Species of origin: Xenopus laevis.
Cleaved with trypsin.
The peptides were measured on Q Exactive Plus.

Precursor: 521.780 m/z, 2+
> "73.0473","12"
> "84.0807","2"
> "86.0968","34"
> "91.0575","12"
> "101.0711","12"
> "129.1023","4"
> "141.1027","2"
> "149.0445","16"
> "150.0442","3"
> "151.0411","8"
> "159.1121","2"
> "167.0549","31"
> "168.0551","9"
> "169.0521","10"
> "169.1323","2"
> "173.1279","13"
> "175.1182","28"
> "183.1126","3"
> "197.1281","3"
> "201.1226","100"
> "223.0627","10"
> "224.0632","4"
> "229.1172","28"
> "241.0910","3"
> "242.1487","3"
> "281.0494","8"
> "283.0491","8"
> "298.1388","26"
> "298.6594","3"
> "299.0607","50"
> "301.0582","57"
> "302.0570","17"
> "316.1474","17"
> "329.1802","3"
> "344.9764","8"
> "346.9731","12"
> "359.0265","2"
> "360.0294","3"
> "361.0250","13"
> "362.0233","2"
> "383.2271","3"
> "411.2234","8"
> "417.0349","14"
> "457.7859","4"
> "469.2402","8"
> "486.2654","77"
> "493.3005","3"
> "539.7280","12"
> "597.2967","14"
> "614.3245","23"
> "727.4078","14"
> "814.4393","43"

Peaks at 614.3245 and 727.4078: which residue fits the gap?
Peak-to-peak difference 113.0833; matches leucine or isoleucine (L/I), residue mass 113.0841.

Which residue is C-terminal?
The residue is arginine (R).

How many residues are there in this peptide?
Number of residues: 9.

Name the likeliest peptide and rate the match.
DLSLQPVDR
Est. probability: 99%
Other possibilities: nothing close

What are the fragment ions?
a2: 201.1226
y4: 486.2654
y7: 814.4393
immonium L/I: 86.0968
y1: 175.1182
b2: 229.1172
b3-H2O: 298.1388
y5: 614.3245
b3: 316.1474
y5-NH3: 597.2967
y6: 727.4078
immonium Q: 101.0711
y4-NH3: 469.2402
b4-H2O: 411.2234
int. LQ: 242.1487
y5-H2O++: 298.6594
int. SLQ: 329.1802
int. PV: 197.1281
int. PV-CO: 169.1323

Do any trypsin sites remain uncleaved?
No missed sites.